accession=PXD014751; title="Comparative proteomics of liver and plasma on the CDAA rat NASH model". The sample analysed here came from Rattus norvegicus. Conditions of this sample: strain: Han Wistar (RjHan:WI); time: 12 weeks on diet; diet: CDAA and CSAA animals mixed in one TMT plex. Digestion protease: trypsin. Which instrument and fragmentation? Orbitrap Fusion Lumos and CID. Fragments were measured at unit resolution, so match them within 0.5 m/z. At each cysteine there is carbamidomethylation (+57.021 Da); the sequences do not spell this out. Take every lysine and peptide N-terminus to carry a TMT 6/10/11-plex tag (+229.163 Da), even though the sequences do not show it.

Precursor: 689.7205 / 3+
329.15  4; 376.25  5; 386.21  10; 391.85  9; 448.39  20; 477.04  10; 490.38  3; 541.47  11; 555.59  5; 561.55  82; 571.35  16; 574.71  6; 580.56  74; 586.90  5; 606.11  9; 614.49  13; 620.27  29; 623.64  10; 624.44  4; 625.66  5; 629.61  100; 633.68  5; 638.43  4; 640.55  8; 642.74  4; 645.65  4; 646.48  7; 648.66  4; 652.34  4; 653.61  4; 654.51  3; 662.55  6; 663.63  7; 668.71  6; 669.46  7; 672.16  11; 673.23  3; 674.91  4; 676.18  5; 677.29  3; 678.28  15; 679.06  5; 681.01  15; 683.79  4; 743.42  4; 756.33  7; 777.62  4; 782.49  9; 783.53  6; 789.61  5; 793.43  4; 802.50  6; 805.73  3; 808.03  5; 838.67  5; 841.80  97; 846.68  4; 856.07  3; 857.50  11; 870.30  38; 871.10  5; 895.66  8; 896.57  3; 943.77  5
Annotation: 329.15 (y2 +FY), 386.21 (y3 +G), 743.42 (y4 +K), 857.50 (y5 +N), 586.90 (y8++ +GEE), 669.46 (b5), 782.49 (b6 +L), 895.66 (b7 +L), 448.39 (b7++), 477.04 (b8++ +G), 541.47 (b9++ +E), 606.11 (b10++ +E), 841.80 (b12++ +NK), 870.30 (b13++ +G), 783.53 (b6 M+1), 896.57 (b7 M+1)
Call: LPASALLGEENKGFY [secure]
Formula: C90[13C]8H153N19[15N]2O27 | Mass error: -2.8 ppm | Intensity explained: 32% | Backbone bonds with an ion: 9 of 14 | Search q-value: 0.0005 | Protein: Long-chain specific acyl-CoA dehydrogenase, mitochondrial (Acadl, P15650) | Protein's organism: Rattus norvegicus | Observed mass: 2066.140 Da | Residues whose order the peaks leave open: L1-A5, F14-Y15